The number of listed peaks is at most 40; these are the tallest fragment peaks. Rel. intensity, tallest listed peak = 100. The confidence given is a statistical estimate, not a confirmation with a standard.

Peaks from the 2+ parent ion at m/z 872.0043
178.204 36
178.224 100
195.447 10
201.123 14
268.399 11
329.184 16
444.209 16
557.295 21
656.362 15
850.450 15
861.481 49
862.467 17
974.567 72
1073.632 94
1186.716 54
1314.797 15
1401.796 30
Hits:
- IDISQLVITK(+114.04)ELTR (prob. 0.90)
Modified residues: a diglycine remnant of ubiquitin on K10
Molecular formula: C76H135N21O25
Theoretical neutral mass: 1741.9938 Da
Precursor mass error: +0.1 ppm
Matched intensity: 63%
Cleavages seen: 5 of 13
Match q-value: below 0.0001
Measured neutral mass: 1741.994 Da
Fragment annotation:
178.204 36 unknown
178.224 100 unknown
195.447 10 unknown
201.123 14 a(2)
268.399 11 unknown
329.184 16 ISQ internal
444.209 16 DISQ internal
557.295 21 b(5)
656.362 15 unknown
850.450 15 unknown
861.481 49 y(6)
862.467 17 unknown
974.567 72 y(7)
1073.632 94 y(8)
1186.716 54 y(9)
1314.797 15 unknown
1401.796 30 y(11)

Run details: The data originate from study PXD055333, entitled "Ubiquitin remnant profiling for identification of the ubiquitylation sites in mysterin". The specimen is from Homo sapiens. Conditions of this sample: strain: HEK293T; material: cells; genotype: mysterin wild type overexpression; extract: K-ε-GG ubiquitin remnant peptide enrichment. Proteolytic enzyme: trypsin. Tandem mass spectra were obtained on Orbitrap Fusion Lumos by means of HCD fragmentation.